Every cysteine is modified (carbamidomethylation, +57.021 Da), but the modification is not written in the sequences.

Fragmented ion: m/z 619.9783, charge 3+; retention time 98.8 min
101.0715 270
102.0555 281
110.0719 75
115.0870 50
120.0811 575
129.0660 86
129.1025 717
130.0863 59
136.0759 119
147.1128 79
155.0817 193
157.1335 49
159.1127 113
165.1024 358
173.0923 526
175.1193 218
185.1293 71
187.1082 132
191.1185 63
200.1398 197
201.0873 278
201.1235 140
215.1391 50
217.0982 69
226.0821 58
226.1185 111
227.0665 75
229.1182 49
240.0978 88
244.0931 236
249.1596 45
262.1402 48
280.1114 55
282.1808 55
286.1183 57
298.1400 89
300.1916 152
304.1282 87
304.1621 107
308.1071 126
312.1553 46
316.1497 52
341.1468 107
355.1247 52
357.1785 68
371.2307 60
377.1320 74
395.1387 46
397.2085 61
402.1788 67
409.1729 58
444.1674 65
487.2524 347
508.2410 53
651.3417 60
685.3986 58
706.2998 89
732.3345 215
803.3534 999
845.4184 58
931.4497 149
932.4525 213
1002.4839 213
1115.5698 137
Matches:
1) AEQDISVLAKPGSEEER - secure
Modifications: none
Calculated mass: 1856.9116 Da
Cleavages seen: 9 of 16
From protein: Adenosylhomocysteinase (ahcY, Q7WQX5)
Position in protein: 151-167
Observed mass: 1856.913 Da
Stretches of unproven order: A1-E2, Q3-I5, S6-V7, G12-E15
Fragment matches:
101.0715 270 immonium Q
102.0555 281 immonium E
110.0719 75 none
115.0870 50 none
120.0811 575 none
129.0660 86 none
129.1025 717 none
130.0863 59 none
136.0759 119 none
147.1128 79 none
155.0817 193 none
157.1335 49 none
159.1127 113 none
165.1024 358 none
173.0923 526 a2
175.1193 218 y1
185.1293 71 none
187.1082 132 none
191.1185 63 none
200.1398 197 none
201.0873 278 b2
201.1235 140 none
215.1391 50 none
217.0982 69 none
226.0821 58 none
226.1185 111 none
227.0665 75 none
229.1182 49 none
240.0978 88 none
244.0931 236 none
249.1596 45 none
262.1402 48 none
280.1114 55 none
282.1808 55 internal ISV-H2O
286.1183 57 none
298.1400 89 internal DIS-H2O
300.1916 152 internal ISV
304.1282 87 none
304.1621 107 y2
308.1071 126 none
312.1553 46 none
316.1497 52 internal DIS
341.1468 107 none
355.1247 52 none
357.1785 68 internal QDI
371.2307 60 internal SVLA
377.1320 74 none
395.1387 46 none
397.2085 61 none
402.1788 67 y7++
409.1729 58 none
444.1674 65 none
487.2524 347 none
508.2410 53 none
651.3417 60 y12++
685.3986 58 none
706.2998 89 y6
732.3345 215 none
803.3534 999 y7
845.4184 58 none
931.4497 149 y8
932.4525 213 none
1002.4839 213 y9
1115.5698 137 y10

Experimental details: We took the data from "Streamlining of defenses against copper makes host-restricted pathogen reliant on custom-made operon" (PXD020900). Organism(s): Bordetella bronchiseptica. Sample details: material: cells; medium: Stainer-Scholte medium. The sample was digested using trypsin. MS used: Q Exactive.